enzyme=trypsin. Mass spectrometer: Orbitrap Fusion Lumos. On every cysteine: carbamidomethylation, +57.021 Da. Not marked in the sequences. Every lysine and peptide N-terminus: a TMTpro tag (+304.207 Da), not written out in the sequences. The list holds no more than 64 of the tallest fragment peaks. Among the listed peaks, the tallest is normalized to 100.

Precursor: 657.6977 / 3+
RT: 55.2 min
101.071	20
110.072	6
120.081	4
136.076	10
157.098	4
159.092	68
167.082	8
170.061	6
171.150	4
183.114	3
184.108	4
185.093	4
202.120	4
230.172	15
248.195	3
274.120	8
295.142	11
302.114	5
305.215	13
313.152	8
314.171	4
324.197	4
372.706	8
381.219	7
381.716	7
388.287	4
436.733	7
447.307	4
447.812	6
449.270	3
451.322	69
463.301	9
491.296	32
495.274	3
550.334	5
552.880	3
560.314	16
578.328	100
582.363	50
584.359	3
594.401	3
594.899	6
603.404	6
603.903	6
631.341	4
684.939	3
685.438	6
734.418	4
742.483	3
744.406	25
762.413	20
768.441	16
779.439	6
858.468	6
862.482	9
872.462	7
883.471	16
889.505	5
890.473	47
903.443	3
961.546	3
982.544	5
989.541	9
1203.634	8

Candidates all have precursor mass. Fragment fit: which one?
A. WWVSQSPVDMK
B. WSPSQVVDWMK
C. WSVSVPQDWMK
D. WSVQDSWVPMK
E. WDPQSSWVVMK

Best fit: B
Match counts for b and y ions: 3 for A, 11 for B, 7 for C, 4 for D and 3 for E.

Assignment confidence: 99%
Fragment annotation: 578.328 b2, 451.322 y1, 159.092 imm. W, 582.363 y2, 890.473 b5, 491.296 b1, 744.406 b4-H2O, 762.413 b4, 101.071 imm. Q, 560.314 b2-H2O, 883.471 y4, 768.441 y3, 305.215 tag ion, 295.142 internal PSQ-H2O, 989.541 b6, 862.482 a5, 463.301 a1, 313.152 internal PSQ, 274.120 internal DW-CO, 167.082 internal SP-H2O, 1203.634 b8, 872.462 b5-H2O, 302.114 internal DW, 550.334 a2, 982.544 y5, 185.093 internal SP, 157.098 internal SP-CO, 314.171 internal VVD, 734.418 a4, 961.546 a6